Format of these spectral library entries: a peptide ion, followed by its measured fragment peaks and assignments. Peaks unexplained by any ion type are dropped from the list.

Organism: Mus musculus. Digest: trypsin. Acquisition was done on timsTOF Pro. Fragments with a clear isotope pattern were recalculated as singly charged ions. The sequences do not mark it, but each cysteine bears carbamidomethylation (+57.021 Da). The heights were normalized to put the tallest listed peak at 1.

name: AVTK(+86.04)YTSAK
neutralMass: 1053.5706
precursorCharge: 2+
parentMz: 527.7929
Mz: [218.1518, 305.1802, 316.1846, 406.2333, 433.7331, 492.2732, 569.2915, 580.2995, 732.3844, 750.4031, 765.4103, 783.4268, 866.4724, 884.4745, 983.5331, 1054.5767]
h: [0.01, 0.02, 0.03, 0.04, 0.01, 0.02, 0.24, 0.02, 0.02, 0.05, 0.02, 0.16, 0.07, 1.00, 0.01, 0.57]
assignment: ["y2+", "y3+", "TK(+86.04) internal", "y4+", "y7-H2O++", "y8++", "y5+", "TK(+86.04)YT internal", "b6-H2O+", "b6+", "y6-H2O+", "y6+", "y7-H2O+", "y7+", "y8+", "precursor+"]
Probability correct: 0.90

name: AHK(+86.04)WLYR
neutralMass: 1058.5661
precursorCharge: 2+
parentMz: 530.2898
Mz: [209.1054, 423.2338, 451.2666, 609.3118, 722.3934, 851.4758, 988.5325, 1059.5731]
h: [0.02, 0.03, 0.01, 0.01, 0.02, 0.25, 0.15, 1.00]
assignment: ["b2+", "b3+", "y3+", "b4+", "b5+", "y5+", "y6+", "precursor+"]
Probability correct: 0.90

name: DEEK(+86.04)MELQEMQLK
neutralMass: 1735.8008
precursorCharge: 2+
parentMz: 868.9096
Mz: [389.1459, 519.2918, 588.2492, 648.3366, 682.3483, 701.2771, 719.2922, 776.3945, 848.3340, 961.4147, 1018.5196, 1089.4720, 1149.5558, 1218.5258, 1492.7289, 1736.8032]
h: [0.02, 0.02, 0.13, 0.05, 0.02, 0.03, 0.10, 0.09, 0.04, 0.01, 0.10, 0.02, 0.06, 0.02, 0.04, 1.00]
assignment: ["QEM internal", "y4+", "b4+", "y5+", "y10++", "b5-H2O+", "b5+", "y6+", "b6+", "b7+", "y8+", "b8+", "y9+", "b9+", "y11+", "precursor+"]
Probability correct: 0.90